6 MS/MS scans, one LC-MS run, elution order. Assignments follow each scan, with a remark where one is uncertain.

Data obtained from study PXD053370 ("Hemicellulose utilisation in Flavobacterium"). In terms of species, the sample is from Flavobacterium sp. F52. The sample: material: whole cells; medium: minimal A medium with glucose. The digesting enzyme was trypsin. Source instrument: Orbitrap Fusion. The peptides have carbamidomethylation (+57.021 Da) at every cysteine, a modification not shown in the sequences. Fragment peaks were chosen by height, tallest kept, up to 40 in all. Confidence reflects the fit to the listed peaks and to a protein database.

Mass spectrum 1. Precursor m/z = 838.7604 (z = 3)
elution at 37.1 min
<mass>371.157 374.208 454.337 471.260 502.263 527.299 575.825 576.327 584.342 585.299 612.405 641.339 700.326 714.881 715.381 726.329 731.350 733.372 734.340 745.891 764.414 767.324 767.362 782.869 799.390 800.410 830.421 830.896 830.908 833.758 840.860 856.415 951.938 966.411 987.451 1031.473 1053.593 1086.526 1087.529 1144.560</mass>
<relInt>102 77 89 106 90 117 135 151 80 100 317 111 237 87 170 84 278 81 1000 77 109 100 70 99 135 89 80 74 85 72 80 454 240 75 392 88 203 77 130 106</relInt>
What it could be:
1. KVIISAPSADAPMFVMGVN(deam)HETAK: good, 95%
Calculated monoisotopic mass: 2513.2658 Da
Mass error: -2.6 ppm
Precursor neutral mass: 2513.259 Da
Ion assignments:
ion	m/z
internal-PSAD	371.157
b4	454.337
b11++	527.299
b12++	575.825
b12++ isotope	576.327
y5	585.299
b6	612.405
b13++	641.339
y6	700.326
b14++	714.881
y13++	731.350
b15++	764.414
y7	799.390
y8	856.415
y18++	951.938
y9	987.451
b11	1053.593
y10	1086.526
y21++	1087.529

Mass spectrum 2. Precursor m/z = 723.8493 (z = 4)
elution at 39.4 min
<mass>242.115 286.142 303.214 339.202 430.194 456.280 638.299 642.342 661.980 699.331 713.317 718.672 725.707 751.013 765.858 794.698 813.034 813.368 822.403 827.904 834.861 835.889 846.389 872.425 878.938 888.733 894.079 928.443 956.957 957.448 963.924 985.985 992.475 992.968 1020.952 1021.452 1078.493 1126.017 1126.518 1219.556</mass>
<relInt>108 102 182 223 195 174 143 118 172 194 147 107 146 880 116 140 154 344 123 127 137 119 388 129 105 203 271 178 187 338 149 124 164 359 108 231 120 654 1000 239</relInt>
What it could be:
1. VIGSVGEPINEEAWHWFN(deam)DHVGDKR: tentative, 60%
2. VIGSVGEPIN(deam)EEAWHWFNDHVGDKR: speculative, 10%
Precursor neutral mass: 2891.368 Da
Ion assignments (first sequence):
ion	m/z
y2	303.214
b4-H2O	339.202
b5	456.280
b7	642.342
y17+++	718.672
y18+++	751.013
y20+++	813.034
y20+++ isotope	813.368
y23+++	894.079
y15++	963.924
y16++	1020.952
y16++ isotope	1021.452
y18++	1126.017
y18++ isotope	1126.518

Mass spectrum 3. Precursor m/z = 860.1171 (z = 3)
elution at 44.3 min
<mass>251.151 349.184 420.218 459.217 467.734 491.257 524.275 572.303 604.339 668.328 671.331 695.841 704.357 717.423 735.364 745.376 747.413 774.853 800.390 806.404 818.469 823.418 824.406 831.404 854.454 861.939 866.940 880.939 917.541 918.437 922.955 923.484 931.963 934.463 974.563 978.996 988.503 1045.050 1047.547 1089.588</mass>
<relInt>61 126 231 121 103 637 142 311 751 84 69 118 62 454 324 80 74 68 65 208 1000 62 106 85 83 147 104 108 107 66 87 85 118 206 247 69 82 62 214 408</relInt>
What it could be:
1. SNKEIYAQLIDDVN(deam)GVTLLAASSR: speculative, 35%
2. SNKEIYAQIIDDVN(deam)GVTILAASSR: speculative, 30%
3. SNKEIYAQLIDDVN(deam)GVTILAASSR: speculative, 30%
Precursor neutral mass: 2577.329 Da
Ion assignments (first sequence):
ion	m/z
y3	349.184
y4	420.218
b4	459.217
b8++	467.734
y5	491.257
b9++	524.275
b5	572.303
y6	604.339
b12++	695.841
y7	717.423
b6	735.364
b13++	745.376
b7	806.404
y8	818.469
b15++	831.404
b16++	880.939
y9	917.541
b17-NH3++	922.955
b8	934.463
y10	974.563
b18-H2O++	978.996
b9	1047.547
y11	1089.588

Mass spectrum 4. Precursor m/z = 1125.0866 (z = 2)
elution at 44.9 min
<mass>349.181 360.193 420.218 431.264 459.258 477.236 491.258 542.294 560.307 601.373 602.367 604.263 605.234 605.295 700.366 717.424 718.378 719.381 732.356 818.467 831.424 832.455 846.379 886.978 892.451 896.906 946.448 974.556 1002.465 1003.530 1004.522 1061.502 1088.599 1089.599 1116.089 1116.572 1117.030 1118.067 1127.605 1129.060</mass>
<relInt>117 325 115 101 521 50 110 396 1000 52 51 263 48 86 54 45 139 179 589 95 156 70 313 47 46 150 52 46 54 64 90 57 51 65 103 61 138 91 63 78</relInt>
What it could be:
1. EIYAQLIDDVN(deam)GVTLLAASSR: speculative, 30%
2. EIYAQIIDDVN(deam)GVTILAASSR: speculative, 30%
3. EIYAQLIDDVN(deam)GVTILAASSR: speculative, 30%
4. EIYAQLIDDVNGVTLLAASSR picked at isotope +1: speculative, 5%
Precursor neutral mass: 2248.159 Da
Ion assignments (first sequence):
ion	m/z
y3	349.181
y4	420.218
b4	477.236
y5	491.258
b5	605.295
b6-H2O	700.366
y7	717.424
b6	718.378
y8	818.467
y17++	886.978
y10	974.556
b9	1061.502
y11	1089.599
precursor-H2O++	1116.089
precursor-NH3++	1116.572

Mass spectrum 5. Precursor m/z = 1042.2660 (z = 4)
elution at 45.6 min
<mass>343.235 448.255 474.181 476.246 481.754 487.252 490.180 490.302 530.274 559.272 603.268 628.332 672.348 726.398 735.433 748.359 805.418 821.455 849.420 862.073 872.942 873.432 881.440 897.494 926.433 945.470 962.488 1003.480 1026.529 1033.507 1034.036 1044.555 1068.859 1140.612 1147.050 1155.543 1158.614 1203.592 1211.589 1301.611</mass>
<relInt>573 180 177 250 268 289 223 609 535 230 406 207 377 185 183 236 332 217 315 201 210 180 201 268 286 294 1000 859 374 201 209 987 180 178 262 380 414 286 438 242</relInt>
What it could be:
1. YVGGVSANTLPVPMMNIIN(deam)GGSHSDAPIAFQEFM(ox)IFPVK: fair, 80%
Precursor neutral mass: 4165.035 Da
Ion assignments:
ion	m/z
y3	343.235
a5	448.255
internal-PMMN	474.181
b5	476.246
y4	490.302
b8	748.359
b9	849.420
y7	897.494
b10-NH3	945.470
b10	962.488
y27+++	1003.480
y8	1026.529
y29+++	1068.859
b12-H2O	1140.612
b23-H2O++	1147.050
b12	1158.614
y22++	1211.589

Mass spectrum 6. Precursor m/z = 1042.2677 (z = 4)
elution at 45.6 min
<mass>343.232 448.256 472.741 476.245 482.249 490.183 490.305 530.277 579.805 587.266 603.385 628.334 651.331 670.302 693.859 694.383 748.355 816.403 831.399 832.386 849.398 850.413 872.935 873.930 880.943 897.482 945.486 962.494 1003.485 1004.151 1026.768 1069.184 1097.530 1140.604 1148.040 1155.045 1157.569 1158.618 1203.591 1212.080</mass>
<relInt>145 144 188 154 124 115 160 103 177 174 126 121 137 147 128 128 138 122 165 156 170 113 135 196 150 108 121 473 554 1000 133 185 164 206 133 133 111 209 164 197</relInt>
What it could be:
1. YVGGVSANTLPVPMMNIIN(deam)GGSHSDAPIAFQEFM(ox)IFPVK: fair, 80%
2. YVGGVSANTLPVPMMNIINGGSHSDAPIAFQEFM(ox)IFPVK picked at isotope +1: speculative, 5%
Precursor neutral mass: 4165.042 Da
Ion assignments (first sequence):
ion	m/z
y3	343.232
a5	448.256
b5	476.245
y4	490.305
internal-PMMNI	587.266
y5	603.385
y10++	651.331
internal-PVPMMN	670.302
b8	748.355
b9-H2O	831.399
b9-NH3	832.386
b9	849.398
y7	897.482
b10-NH3	945.486
b10	962.494
y27+++	1003.485
y20++	1097.530
b12-H2O	1140.604
y21++	1155.045
b12	1158.618